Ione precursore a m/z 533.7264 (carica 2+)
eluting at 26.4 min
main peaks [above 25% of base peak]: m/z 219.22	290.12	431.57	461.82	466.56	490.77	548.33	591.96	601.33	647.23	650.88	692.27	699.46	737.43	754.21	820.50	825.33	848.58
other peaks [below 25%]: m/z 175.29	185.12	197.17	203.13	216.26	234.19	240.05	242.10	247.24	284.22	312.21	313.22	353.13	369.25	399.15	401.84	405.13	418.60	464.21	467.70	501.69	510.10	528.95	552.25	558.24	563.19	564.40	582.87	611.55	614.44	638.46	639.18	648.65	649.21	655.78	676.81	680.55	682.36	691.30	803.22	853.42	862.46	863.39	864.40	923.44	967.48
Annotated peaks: [(290.12, "y2 +DR"), (405.13, "y3 +N(deam)"), (552.25, "y4 +F"), (639.18, "y5 +S"), (754.21, "y6 +D"), (825.33, "y7 +A"), (461.82, "y8++ +P"), (242.10, "b3 +SGP")]
Possible peptides:
1) SGPADSFN(deam)DR, 0.98
Calculated monoisotopic mass: 1065.4363 Da
Share of listed intensity explained: 16%
Backbone bonds with an ion: 7 of 9
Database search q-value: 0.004
Neutral mass: 1065.438 Da

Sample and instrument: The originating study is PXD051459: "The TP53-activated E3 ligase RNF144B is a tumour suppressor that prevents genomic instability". The sample comes from Mus musculus. The sample: material: oncogene-expressing (E1A, HRas G12V) mouse embryonic fibroblasts; genotype: control shRNA (Renilla); medium: DMEM with 10% FBS. Proteins were cut into peptides with trypsin. Mass spectrometer Orbitrap Eclipse, fragmentation HCD. Fragment masses are of low resolution, good to about 0.5 m/z.